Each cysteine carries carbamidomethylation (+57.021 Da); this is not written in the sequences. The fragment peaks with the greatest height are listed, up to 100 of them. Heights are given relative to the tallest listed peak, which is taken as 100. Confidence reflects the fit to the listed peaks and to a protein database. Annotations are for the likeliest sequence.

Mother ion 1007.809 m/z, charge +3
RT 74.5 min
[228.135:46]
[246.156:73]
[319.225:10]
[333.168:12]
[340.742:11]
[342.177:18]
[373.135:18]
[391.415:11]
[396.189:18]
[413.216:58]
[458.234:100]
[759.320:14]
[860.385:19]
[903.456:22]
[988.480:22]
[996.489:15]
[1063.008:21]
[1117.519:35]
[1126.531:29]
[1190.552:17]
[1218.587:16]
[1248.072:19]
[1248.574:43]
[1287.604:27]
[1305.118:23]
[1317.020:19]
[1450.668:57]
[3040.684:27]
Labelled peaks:
- 246.156: y(2) +AR
- 458.234: y(4) +PD
- 860.385: y(8)
- 988.480: y(9) +K
- 1117.519: y(10) +E
- 1287.604: y(12) +AV
- 1450.668: y(13) +Y
- 903.456: y(16) 2+ +ELI
- 996.489: y(18) 2+ +AD
- 1126.531: y(20) 2+ +Q(deam)M
- 1248.574: y(22) 2+ +DE
- 1305.118: y(23) 2+ +I
- 228.135: b(2) +NL
- 342.177: b(3) +N
- 413.216: b(4) +A
- 396.189: b(4)-NH3
Plausible peptides:
#1 NLNAIDEQ(deam)MADELIYAVEKAESDPDAR, 85%
#2 NLNAIDEQMADELIYAVEKAESDPDAR with an M+1 precursor, 10%
Deamidation and a 13C precursor both add about 1 Da.
Formula: C127H201N33O50S
Monoisotopic mass: 3020.3921 Da
Intensity explained: 75%
Bonds covered: 14 of 26
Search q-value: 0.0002
Taxon: Anaerostipes caccae
Precursor neutral mass: 3020.405 Da
Order not fixed by the main ion series: N1-L2, D6-E7, Q8-M9, A10-D11, E12-I14, A16-V17, A20-D23, P24-D25, A26-R27

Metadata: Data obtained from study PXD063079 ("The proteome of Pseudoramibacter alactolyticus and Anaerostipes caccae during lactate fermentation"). The study covers Anaerostipes caccae and Pseudoramibacter alactolyticus. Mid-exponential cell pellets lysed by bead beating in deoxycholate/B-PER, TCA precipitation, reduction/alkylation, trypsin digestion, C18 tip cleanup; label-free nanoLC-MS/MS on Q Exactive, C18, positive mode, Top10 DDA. Sample conditions: material: cells; time: mid-exponential phase. Cleaved with trypsin. Tandem mass spectra were obtained on Q Exactive by means of HCD fragmentation.